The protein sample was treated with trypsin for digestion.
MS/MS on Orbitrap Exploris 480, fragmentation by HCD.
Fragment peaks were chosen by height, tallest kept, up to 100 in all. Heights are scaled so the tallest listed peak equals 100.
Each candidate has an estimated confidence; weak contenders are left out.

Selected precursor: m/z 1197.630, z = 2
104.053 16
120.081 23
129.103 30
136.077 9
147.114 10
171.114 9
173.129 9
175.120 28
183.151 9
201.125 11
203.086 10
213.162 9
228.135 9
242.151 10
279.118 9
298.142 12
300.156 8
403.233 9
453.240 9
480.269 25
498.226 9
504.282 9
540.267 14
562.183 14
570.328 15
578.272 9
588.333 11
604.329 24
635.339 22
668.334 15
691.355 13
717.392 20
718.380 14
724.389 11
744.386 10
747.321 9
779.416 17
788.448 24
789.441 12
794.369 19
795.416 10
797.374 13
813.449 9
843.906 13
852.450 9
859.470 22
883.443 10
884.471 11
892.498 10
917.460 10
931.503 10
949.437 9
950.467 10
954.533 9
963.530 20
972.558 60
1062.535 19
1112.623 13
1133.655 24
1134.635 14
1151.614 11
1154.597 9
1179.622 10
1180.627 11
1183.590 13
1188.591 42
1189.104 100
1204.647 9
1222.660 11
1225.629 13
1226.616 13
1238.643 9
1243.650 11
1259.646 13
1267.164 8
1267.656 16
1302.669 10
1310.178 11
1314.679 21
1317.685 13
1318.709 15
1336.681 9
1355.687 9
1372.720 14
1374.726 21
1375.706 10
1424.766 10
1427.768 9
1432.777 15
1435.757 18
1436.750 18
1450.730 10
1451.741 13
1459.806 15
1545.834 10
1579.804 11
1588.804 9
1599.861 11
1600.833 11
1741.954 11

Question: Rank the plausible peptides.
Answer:
1) (pyro)-QILDSIAAGAVLENVETVYLHR, probability 0.90

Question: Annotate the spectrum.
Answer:
- 136.077: Y immonium
- 175.120: y1
- 228.135: internal GAV
- 453.240: b4
- 540.267: b5
- 588.333: y4
- 635.339: b6-H2O
- 724.389: b7
- 788.448: y6
- 795.416: b8
- 852.450: b9
- 1189.104: precursor-NH3^2
- 1259.646: y10
- 1355.687: y11-NH3
- 1372.720: y11
- 1459.806: b15-H2O
- 1588.804: b16-H2O
- 1599.861: y14
- 1741.954: y16